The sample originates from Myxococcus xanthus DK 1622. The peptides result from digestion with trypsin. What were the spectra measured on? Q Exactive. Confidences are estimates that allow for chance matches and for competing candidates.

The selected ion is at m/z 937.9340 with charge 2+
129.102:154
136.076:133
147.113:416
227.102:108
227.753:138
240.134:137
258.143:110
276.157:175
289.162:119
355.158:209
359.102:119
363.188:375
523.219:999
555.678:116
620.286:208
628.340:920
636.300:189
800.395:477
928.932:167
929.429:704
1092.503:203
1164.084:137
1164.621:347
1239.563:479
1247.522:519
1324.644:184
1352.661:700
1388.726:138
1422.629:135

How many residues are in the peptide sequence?
15 residues in total.

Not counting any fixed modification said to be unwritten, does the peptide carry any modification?
Yes, the peptide is modified: carbamidomethylation on C12.

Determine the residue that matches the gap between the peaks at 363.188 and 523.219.
A difference of 160.031 is observed; it matches cysteine (C) with carbamidomethylation, residue mass 160.031.

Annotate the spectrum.
147.113 is y_1 | 276.157 is y_2 | 363.188 is y_3 | 523.219 is y_4 | 636.300 is y_5 | 1247.522 is y_10 | 628.340 is b_5 | 800.395 is b_7 | 929.429 is b_8 | 1092.503 is b_9 | 1239.563 is b_10 | 620.286 is b_10²⁺ | 1352.661 is b_11 | 129.102 is y_1-H2O | 258.143 is y_2-H2O | 928.932 is precursor-H2O²⁺ | 136.076 is imm(Y)

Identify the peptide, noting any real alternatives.
RKVEDGDEYFIC(+57.02)SEK
How sure: high, 99%